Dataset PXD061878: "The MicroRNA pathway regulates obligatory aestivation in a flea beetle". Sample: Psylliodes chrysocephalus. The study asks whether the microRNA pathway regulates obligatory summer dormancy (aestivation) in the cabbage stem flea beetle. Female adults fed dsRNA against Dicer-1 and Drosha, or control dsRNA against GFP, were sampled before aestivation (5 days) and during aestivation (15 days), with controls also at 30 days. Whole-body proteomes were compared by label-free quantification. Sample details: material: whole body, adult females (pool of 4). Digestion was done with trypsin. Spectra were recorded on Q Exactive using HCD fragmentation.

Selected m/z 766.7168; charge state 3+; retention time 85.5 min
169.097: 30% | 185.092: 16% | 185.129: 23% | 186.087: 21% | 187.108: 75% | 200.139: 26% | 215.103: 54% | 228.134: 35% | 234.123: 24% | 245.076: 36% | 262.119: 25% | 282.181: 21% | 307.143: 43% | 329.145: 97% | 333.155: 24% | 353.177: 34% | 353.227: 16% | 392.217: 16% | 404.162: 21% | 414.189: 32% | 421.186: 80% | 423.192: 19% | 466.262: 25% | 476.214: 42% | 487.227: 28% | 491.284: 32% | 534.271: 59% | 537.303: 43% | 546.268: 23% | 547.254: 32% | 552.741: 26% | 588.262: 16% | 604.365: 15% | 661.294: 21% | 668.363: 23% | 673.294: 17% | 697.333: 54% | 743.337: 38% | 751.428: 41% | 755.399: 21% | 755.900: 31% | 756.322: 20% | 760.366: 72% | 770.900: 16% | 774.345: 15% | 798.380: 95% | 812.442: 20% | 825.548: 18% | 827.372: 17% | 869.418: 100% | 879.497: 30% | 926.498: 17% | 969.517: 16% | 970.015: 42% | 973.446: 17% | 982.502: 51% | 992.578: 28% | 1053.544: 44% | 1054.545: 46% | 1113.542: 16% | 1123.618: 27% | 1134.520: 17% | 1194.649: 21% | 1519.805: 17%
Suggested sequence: [Carbamidomethyl]-VAMQDATAQMAMLQFISSGLK [favoured]
Neutral mass: 2297.129 Da
What each peak is:
169.097: 30% [?] | 185.092: 16% [?] | 185.129: 23% [?] | 186.087: 21% [?] | 187.108: 75% [?] | 200.139: 26% [a2] | 215.103: 54% [?] | 228.134: 35% [b2] | 234.123: 24% [?] | 245.076: 36% [?] | 262.119: 25% [?] | 282.181: 21% [?] | 307.143: 43% [?] | 329.145: 97% [?] | 333.155: 24% [?] | 353.177: 34% [?] | 353.227: 16% [?] | 392.217: 16% [?] | 404.162: 21% [?] | 414.189: 32% [?] | 421.186: 80% [?] | 423.192: 19% [?] | 466.262: 25% [?] | 476.214: 42% [?] | 487.227: 28% [b4] | 491.284: 32% [y5] | 534.271: 59% [?] | 537.303: 43% [?] | 546.268: 23% [?] | 547.254: 32% [?] | 552.741: 26% [?] | 588.262: 16% [?] | 604.365: 15% [y6] | 661.294: 21% [?] | 668.363: 23% [?] | 673.294: 17% [b6] | 697.333: 54% [?] | 743.337: 38% [?] | 751.428: 41% [y7] | 755.399: 21% [?] | 755.900: 31% [?] | 756.322: 20% [b7-H2O] | 760.366: 72% [?] | 770.900: 16% [?] | 774.345: 15% [b7] | 798.380: 95% [?] | 812.442: 20% [?] | 825.548: 18% [?] | 827.372: 17% [b8-H2O] | 869.418: 100% [?] | 879.497: 30% [y8] | 926.498: 17% [?] | 969.517: 16% [?] | 970.015: 42% [?] | 973.446: 17% [b9] | 982.502: 51% [?] | 992.578: 28% [y9] | 1053.544: 44% [?] | 1054.545: 46% [?] | 1113.542: 16% [?] | 1123.618: 27% [y10] | 1134.520: 17% [?] | 1194.649: 21% [y11] | 1519.805: 17% [?]